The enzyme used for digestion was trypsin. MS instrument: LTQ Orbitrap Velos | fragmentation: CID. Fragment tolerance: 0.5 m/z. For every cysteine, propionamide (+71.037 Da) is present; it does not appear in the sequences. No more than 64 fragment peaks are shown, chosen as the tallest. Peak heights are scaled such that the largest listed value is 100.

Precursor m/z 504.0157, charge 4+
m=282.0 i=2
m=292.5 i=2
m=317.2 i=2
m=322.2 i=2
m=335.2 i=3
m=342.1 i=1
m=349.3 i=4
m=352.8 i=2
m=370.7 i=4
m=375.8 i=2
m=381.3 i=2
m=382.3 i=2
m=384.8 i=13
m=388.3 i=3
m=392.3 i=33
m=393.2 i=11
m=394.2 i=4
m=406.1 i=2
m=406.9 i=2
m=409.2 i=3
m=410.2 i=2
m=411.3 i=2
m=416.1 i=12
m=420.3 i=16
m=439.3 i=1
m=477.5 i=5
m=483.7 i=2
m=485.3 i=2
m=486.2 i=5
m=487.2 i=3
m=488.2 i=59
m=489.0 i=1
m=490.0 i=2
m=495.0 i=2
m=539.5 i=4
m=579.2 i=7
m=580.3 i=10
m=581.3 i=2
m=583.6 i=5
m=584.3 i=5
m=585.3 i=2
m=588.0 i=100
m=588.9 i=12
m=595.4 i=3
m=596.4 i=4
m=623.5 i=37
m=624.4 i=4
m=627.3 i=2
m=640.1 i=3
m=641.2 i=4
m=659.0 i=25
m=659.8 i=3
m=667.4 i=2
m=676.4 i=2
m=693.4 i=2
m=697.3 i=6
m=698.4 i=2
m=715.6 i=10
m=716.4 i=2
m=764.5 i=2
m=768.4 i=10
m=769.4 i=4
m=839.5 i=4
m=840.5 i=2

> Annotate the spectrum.
588.0 y_9++; 623.5 y_10++; 392.3 y_9+++; 659.0 y_11++; 420.3 b_8++; 384.8 b_7++; 416.1 y_10+++; 768.4 b_7; 715.6 y_12++; 697.3 b_6; 584.3 b_5; 839.5 b_8; 769.4 b_7 13C; 539.5 y_8++; 698.4 b_6 13C; 840.5 b_8 13C; 585.3 b_5 13C

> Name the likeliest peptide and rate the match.
M(+15.99)GHIELAAPVTHIWFFK (firm, 99%)

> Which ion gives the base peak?
The peak at m/z 588.0 is assigned to y_9++, which represents the last 9 residues (PVTHIWFFK), charge 2+.

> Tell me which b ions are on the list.
b5, b6, b7 and b8.